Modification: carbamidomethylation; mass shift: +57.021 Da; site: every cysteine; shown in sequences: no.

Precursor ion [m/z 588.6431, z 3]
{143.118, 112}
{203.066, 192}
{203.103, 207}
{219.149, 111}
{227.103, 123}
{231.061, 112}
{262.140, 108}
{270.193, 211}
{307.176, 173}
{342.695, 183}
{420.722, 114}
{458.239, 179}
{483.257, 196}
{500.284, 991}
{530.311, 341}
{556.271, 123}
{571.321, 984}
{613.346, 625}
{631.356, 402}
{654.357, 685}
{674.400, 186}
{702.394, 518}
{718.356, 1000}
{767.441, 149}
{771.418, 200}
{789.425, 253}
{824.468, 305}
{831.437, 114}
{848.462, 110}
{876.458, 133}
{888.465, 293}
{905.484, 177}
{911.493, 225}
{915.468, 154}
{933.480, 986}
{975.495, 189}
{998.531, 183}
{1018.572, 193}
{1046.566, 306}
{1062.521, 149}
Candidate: RLPYTASSGLM(+15.99)APREV [99%]
Modified residues: oxidation on M11
Molecular formula: C76H126N22O24S
Calculated mass: 1762.9036 Da
Error: +2.2 ppm
Intensity explained: 90%
Cleavages seen: 10 of 15
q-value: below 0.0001
Taxon: Mus musculus
Order taken from the database: R1-L2, P3-Y4, P13-V16
Ions assigned: {"500.284": "y4", "571.321": "y5", "718.356": "y6", "831.437": "y7", "888.465": "y8", "975.495": "y9", "1062.521": "y10", "270.193": "b2", "530.311": "b4", "631.356": "b5", "702.394": "b6", "789.425": "b7", "876.458": "b8", "933.480": "b9", "1046.566": "b10", "483.257": "y4-NH3", "654.357": "y6-CH4SO", "767.441": "y7-CH4SO", "824.468": "y8-CH4SO", "911.493": "y9-CH4SO", "998.531": "y10-CH4SO", "613.346": "b5-H2O", "307.176": "b5-H2O++", "342.695": "b6-H2O++", "771.418": "b7-H2O", "915.468": "b9-H2O", "458.239": "b9-H2O++", "674.400": "a6", "848.462": "a8", "905.484": "a9", "1018.572": "a10"}

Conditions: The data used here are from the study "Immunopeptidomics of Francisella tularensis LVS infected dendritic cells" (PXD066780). The experiment did not involve protease digestion of the sample. Data were collected on Q Exactive.